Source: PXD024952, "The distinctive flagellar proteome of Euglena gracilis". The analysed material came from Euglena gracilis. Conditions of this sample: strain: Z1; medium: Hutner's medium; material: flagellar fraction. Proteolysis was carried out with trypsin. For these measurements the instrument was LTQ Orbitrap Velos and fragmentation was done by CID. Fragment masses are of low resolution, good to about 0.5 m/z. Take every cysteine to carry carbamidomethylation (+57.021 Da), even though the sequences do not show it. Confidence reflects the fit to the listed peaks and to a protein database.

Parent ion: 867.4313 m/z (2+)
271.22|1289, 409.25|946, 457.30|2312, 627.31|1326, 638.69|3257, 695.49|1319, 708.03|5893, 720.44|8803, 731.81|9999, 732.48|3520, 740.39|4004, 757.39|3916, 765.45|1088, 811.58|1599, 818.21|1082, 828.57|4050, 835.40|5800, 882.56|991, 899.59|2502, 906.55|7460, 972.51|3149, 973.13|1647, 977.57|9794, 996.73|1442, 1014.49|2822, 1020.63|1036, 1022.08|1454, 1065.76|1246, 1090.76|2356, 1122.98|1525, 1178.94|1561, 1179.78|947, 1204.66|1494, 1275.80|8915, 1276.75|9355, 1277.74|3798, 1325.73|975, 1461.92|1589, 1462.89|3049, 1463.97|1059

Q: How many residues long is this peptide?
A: Peptide length = 16 residues.

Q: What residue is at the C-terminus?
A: Residue: arginine (R).

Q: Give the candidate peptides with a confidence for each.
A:
* GFDPLNLAADPDVYAR (0.99)

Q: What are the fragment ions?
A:
409.25,y3
627.31,b6-NH3
708.03,y13++
720.44,y6
740.39,b7-NH3
757.39,b7
765.45,y14++
811.58,b8-NH3
828.57,b8
835.40,y7
882.56,b9-NH3
899.59,b9
906.55,y8
977.57,y9
996.73,b10-H2O
1014.49,b10
1090.76,y10
1204.66,y11
1325.73,b13

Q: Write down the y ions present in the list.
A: y3, y6, y7, y8, y9, y10, y11, y13 and y14.

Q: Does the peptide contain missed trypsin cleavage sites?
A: Count: 0.